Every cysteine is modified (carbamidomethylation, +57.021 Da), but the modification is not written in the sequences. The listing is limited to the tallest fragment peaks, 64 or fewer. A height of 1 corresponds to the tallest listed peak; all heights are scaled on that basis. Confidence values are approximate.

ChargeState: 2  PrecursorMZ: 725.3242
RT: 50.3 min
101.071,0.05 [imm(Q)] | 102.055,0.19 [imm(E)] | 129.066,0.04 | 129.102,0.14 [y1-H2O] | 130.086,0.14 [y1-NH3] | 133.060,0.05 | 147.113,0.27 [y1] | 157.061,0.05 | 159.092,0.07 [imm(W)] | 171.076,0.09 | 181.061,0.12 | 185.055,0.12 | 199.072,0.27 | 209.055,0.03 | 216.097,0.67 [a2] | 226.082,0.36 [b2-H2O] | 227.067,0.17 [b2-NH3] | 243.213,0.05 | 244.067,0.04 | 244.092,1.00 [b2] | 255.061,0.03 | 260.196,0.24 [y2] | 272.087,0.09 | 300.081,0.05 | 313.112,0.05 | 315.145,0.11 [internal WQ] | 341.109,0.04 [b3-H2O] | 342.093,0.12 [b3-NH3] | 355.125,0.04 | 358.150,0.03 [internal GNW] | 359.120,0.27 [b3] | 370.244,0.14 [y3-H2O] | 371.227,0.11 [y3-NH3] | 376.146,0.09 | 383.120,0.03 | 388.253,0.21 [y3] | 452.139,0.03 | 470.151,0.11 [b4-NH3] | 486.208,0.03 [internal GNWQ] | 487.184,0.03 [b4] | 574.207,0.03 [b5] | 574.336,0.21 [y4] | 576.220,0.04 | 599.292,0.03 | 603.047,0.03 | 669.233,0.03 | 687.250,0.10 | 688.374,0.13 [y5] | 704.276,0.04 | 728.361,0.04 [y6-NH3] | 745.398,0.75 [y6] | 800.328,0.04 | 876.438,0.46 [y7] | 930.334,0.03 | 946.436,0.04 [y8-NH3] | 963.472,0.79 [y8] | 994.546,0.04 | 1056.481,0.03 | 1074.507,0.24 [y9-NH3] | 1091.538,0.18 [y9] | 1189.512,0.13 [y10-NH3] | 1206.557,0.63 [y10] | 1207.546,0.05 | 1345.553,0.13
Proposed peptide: NEDQSMGNWQIK
Confidence: 99%
Runners-up: none in contention
Formula: C60H92N18O22S; Precursor mass error: -1.1 ppm; Protein's organism: Homo sapiens; Measured neutral mass: 1448.634 Da; Residues whose order the peaks leave open: N1-E2

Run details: Sample from Homo sapiens. Dynamic SILAC proteomics measured protein degradation rates in quiescent human primary fibroblasts that were wild type, ATG5 knockout or ATG7 knockout. Cells were labeled with heavy arginine and lysine for 0 to 6 days to compare basal autophagic flux between genotypes. Experimental condition: strain: HCA2-hTert; material: primary fibroblasts; genotype: ATG7 knockout; treatment: heavy SILAC labeling (13C6 Arg, 13C6 Lys); time: 6 days of labeling; medium: SILAC MEM with 15% dialyzed FBS; setting: confluent quiescent culture. Peptides were fragmented with HCD.